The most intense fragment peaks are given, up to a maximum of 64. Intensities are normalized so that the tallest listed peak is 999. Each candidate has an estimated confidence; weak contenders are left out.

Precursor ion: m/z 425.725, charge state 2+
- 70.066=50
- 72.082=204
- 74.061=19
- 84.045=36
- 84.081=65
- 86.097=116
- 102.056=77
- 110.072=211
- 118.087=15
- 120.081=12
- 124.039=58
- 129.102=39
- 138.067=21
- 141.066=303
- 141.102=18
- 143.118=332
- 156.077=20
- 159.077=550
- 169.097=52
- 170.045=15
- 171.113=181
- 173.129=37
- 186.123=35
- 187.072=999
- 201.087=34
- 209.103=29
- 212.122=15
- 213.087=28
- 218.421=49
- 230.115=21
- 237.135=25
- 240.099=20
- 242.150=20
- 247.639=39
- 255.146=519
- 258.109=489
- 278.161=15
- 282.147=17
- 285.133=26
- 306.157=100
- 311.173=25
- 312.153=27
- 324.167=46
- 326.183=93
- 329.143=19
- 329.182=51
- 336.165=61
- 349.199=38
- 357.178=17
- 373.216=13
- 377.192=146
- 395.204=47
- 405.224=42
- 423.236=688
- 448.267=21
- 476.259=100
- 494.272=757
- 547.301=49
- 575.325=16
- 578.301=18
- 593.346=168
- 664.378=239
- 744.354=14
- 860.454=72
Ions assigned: 118.087 [y1], 255.146 [y2], 326.183 [y3], 423.236 [y4], 212.122 [y4²⁺], 494.272 [y5], 247.639 [y5²⁺], 593.346 [y6], 664.378 [y7], 187.072 [b2], 258.109 [b3], 357.178 [b4], 237.135 [y2-H2O], 405.224 [y4-H2O], 240.099 [b3-H2O], 159.077 [a2], 230.115 [a3], 329.182 [a4], 141.102 [int(AP-CO)], 143.118 [int(AV-CO)], 169.097 [int(AP)], 171.113 [int(AV)], 201.087 [int(EA)], 209.103 [int(AH)], 242.150 [int(AVA)], 306.157 [int(PAH)], 377.192 [int(APAH)], 70.066 [immonium P], 72.082 [immonium V], 84.045 [immonium E-H2O], 102.056 [immonium E], 110.072 [immonium H]
Likeliest peptide: GEAVAPAHV
Estimated probability: 99%
Alternative assignments: none
Modifications: none
Cleavages seen: 7 of 8
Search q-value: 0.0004
Species: Homo sapiens

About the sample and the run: Source species: Homo sapiens. Sample conditions: extract: MHC class I immunoprecipitated peptides. No protease was added before measurement. Acquisition was done on orbitrap.